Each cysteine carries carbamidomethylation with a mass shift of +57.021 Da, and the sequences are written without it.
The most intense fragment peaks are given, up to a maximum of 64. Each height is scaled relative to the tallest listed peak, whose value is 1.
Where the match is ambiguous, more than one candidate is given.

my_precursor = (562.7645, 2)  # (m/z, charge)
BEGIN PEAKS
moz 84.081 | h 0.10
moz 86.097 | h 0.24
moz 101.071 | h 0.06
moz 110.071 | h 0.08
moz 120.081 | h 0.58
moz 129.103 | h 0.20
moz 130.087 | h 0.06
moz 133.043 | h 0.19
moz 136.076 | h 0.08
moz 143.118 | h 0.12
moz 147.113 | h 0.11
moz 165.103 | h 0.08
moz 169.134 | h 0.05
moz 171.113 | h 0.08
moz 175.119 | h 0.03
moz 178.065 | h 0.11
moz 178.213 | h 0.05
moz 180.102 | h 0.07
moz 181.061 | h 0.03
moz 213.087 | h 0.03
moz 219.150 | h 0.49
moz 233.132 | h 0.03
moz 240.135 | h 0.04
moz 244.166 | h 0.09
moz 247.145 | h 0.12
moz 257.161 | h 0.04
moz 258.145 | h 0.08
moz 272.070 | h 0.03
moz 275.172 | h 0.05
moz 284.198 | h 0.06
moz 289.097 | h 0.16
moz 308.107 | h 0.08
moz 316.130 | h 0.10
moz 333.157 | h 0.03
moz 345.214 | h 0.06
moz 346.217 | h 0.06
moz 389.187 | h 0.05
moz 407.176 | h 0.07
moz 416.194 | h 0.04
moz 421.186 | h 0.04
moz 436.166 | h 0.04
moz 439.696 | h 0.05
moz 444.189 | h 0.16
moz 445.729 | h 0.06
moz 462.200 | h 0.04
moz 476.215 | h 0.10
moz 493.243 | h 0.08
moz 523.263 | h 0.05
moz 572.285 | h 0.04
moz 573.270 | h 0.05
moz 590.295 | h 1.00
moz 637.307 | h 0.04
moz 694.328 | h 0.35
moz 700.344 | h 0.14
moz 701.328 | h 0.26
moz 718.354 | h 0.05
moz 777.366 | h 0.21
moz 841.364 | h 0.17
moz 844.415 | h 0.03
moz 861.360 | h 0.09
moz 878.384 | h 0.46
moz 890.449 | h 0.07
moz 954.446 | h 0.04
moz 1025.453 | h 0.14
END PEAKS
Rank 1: VFYCGN[Deamidated]VHK (favoured); else VFCYGN[Deamidated]VHK (outside chance)
The peaks leave doubt about the order of one residue pair.
Ion assignments (first sequence): {"147.11": "y1", "878.38": "y7", "439.70": "y7++", "1025.45": "y8", "247.15": "b2", "841.36": "b7", "129.10": "y1-H2O", "130.09": "y1-NH3", "861.36": "y7-NH3", "219.15": "a2", "84.08": "immonium K-NH3", "110.07": "immonium H", "120.08": "immonium F", "133.04": "immonium C(cam)", "136.08": "immonium Y"}

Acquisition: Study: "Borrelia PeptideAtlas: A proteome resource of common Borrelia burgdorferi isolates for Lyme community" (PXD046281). Biological source: Borreliella burgdorferi.